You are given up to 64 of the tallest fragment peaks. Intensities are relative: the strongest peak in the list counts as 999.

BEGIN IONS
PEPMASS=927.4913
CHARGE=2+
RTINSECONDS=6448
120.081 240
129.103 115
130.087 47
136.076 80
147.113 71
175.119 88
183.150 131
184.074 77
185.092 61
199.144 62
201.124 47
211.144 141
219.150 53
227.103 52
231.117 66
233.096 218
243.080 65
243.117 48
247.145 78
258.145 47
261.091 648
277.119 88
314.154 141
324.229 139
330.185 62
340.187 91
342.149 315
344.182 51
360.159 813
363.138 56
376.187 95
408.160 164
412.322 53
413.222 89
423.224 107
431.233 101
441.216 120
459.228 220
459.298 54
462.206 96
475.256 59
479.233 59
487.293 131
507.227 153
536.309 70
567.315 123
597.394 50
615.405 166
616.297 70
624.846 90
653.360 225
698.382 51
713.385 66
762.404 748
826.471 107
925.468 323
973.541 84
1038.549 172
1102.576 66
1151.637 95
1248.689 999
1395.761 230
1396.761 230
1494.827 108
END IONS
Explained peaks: 147.113 [y1], 423.224 [y3], 536.309 [y4], 762.404 [y6], 925.468 [y7], 1038.549 [y8], 1151.637 [y9], 1248.689 [y10], 624.846 [y10(2+)], 1395.761 [y11], 698.382 [y11(2+)], 1494.827 [y12], 261.091 [b2], 360.159 [b3], 459.228 [b4], 129.103 [y1-H2O], 130.087 [y1-NH3], 258.145 [y2-H2O], 567.315 [y9-H2O(2+)], 243.080 [b2-H2O], 342.149 [b3-H2O], 441.216 [b4-H2O], 233.096 [a2], 431.233 [a4], 183.150 [int PL-CO], 199.144 [int VV], 211.144 [int PL], 219.150 [int VF-CO], 227.103 [int PE], 231.117 [int MV], 247.145 [int VF], 277.119 [int FE], 324.229 [int PLL], 330.185 [int MVV], 340.187 [int PEI], 487.293 [int PLLY], 616.297 [int PEIFE], 713.385 [int PLLYPE], 120.081 [immonium F], 136.076 [immonium Y], 1396.761 [y11 iso1]
Candidate: EMVVFPLLYPEIFEK (0.99)
Chemical formula: C91H136N16O23S
Calculated monoisotopic mass: 1852.9685 Da
Share of listed intensity explained: 79%
Source protein: ATPase family AAA domain-containing protein 2B (ATAD2B, Q9ULI0)
Protein's organism: Homo sapiens
Observed mass: 1852.968 Da

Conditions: The specimen is from Homo sapiens. Sample conditions: material: bladder tissue; method: LC-MS/MS, Q Exactive HF. Digestion: trypsin. For these spectra the fragmentation method was HCD.